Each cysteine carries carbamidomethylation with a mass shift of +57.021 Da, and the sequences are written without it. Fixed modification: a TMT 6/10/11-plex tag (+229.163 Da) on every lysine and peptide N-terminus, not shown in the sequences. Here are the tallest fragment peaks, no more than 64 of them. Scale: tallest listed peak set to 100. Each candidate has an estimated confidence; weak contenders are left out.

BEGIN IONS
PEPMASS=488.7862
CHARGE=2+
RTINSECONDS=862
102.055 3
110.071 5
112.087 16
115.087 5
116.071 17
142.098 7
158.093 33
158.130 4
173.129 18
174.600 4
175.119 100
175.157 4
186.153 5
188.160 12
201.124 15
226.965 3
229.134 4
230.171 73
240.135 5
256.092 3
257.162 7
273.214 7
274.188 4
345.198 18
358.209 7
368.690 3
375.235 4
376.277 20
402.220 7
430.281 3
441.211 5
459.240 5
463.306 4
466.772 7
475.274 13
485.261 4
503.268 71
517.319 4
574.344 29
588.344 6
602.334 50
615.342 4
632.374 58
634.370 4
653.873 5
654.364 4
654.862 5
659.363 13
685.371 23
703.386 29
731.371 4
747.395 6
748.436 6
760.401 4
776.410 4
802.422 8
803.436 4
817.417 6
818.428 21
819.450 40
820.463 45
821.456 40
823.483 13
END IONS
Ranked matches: {"DGTVTVR": "near certain"}
Elemental formula: C38[13C]4H74N11[15N]O14
Monoisotopic mass: 975.5552 Da
Bond coverage: 6 of 6
Observed mass: 975.558 Da
Order taken from the database: none
Assignments:
R-NH3 immonium 112.087
y1-NH3 158.093
internal-TV-CO 173.129
y1 175.119
internal-TV 201.124
whole tag 230.171
y2-NH3 257.162
y2 274.188
b1 345.198
y3-NH3 358.209
y3 375.235
b2 402.220
a3 475.274
b3-H2O 485.261
b3 503.268
a4 574.344
b4 602.334
y6-NH3 615.342
y6 632.374
b5-H2O 685.371
b5 703.386

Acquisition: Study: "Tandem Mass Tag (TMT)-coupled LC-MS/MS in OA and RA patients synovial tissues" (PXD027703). Organism: Homo sapiens. The protease here was trypsin. Mass spectrometer: Q Exactive. Fragmentation method: HCD.